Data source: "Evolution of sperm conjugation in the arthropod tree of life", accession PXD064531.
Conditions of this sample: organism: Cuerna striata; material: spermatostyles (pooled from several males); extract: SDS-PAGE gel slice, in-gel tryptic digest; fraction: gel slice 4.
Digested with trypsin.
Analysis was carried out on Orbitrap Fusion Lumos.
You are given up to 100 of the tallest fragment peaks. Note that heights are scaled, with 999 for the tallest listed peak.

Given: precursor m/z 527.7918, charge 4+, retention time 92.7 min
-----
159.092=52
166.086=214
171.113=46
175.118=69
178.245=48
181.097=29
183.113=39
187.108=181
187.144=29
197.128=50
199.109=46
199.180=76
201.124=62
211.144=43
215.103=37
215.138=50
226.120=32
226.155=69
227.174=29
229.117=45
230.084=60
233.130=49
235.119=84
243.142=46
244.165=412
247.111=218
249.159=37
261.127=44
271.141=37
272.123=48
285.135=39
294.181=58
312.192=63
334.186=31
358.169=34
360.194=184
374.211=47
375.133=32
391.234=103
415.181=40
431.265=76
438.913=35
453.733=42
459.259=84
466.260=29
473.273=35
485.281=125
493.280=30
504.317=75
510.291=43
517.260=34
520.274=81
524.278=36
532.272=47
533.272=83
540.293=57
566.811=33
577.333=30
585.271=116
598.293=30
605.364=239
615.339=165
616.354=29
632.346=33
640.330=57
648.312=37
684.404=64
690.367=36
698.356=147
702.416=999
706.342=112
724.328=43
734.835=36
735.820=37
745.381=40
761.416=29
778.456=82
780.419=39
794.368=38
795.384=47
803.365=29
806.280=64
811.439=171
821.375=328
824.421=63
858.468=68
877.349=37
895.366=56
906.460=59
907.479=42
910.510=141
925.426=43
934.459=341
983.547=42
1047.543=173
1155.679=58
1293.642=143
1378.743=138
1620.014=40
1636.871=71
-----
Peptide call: VM[Oxidation]ILPHVKDEDLPTLFPK (prob. 99%)
Calculated mass: 2107.1387 Da; Precursor mass error: -0.3 ppm; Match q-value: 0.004; Measured neutral mass: 2107.138 Da; Order not fixed by the main ion series: V1-M2, L4-K8, D9-D11, P17-K18
Peak assignments:
ion	m/z
y2	244.17
y3	391.23
y4	504.32
y5	605.36
y6	702.42
b2	247.11
b3	360.19
b8+++	312.19
b11	1293.64
y2-H2O	226.16
y3-NH3	374.21
y5-H2O++	294.18
y6-H2O	684.40
b2-CH4SO	183.11
int PHV	334.19
int PTLF	459.26